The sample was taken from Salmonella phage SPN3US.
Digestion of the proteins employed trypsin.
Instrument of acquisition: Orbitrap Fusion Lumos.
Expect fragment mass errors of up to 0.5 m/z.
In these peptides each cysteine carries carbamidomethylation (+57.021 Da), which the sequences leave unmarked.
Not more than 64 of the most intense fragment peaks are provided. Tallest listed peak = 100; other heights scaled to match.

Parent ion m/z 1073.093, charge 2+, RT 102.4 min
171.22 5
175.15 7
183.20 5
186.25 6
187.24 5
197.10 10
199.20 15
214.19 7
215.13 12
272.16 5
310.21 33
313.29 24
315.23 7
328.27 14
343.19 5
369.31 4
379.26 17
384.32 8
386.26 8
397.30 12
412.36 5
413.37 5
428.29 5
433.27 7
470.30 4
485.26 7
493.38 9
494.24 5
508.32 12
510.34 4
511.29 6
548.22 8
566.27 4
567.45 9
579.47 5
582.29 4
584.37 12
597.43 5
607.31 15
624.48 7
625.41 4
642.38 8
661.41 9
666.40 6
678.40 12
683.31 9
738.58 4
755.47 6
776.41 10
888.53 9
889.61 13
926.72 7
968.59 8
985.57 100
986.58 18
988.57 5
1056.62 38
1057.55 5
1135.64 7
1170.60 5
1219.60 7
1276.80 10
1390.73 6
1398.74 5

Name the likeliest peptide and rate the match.
ITLLSNLNGYAPPIAVEFGR (prob. 0.99)

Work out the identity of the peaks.
y1	175.15
y3	379.26
y4	508.32
y5	607.31
y6	678.40
y8	888.53
y9	985.57
y10	1056.62
y11	1219.60
y12	1276.80
y13	1390.73
b2	215.13
b3	328.27
b6	642.38
b7	755.47
y2-H2O	214.19
y6-NH3	661.41
y9-NH3	968.59
b2-H2O	197.10
b3-H2O	310.21
b5-H2O	510.34
b6-H2O	624.48
b7-NH3	738.58
y9 M+1	986.58
y10 M+1	1057.55

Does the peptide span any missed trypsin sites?
No missed cleavages.